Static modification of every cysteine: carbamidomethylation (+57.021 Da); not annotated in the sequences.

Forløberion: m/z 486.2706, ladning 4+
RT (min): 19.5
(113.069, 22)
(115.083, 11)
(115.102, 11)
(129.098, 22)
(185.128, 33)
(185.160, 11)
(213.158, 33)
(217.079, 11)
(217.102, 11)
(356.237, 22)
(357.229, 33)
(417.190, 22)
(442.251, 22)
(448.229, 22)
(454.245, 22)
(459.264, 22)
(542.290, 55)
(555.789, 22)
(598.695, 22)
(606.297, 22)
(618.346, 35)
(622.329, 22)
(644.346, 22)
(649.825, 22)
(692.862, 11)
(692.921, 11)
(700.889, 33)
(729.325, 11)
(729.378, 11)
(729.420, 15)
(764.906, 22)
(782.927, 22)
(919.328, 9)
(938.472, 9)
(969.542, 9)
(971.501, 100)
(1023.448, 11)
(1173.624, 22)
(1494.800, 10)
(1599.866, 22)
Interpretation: IASAAQLNSVIFREHASK [90%]
PTMs: none; Precursor error: +5.2 ppm; Explained intensity: 25%; Cleavages seen: 6 of 17; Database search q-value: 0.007; Observed mass: 1941.053 Da; Stretches of unproven order: I1-A2, S3-A4, S9-K18
Labelled peaks:
mz,ion
1173.624,y10
644.346,y11^2
700.889,y12^2
764.906,y13^2
1599.866,y14
185.128,b2
542.290,b6
969.542,y8-H2O

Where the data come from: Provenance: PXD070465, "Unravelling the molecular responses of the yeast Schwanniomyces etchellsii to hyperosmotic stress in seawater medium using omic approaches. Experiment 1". Sample details: organism: Schwanniomyces etchellsii; strain: CECT 11406; material: yeast cells. Digestion: trypsin. The data come from TripleTOF 6600+.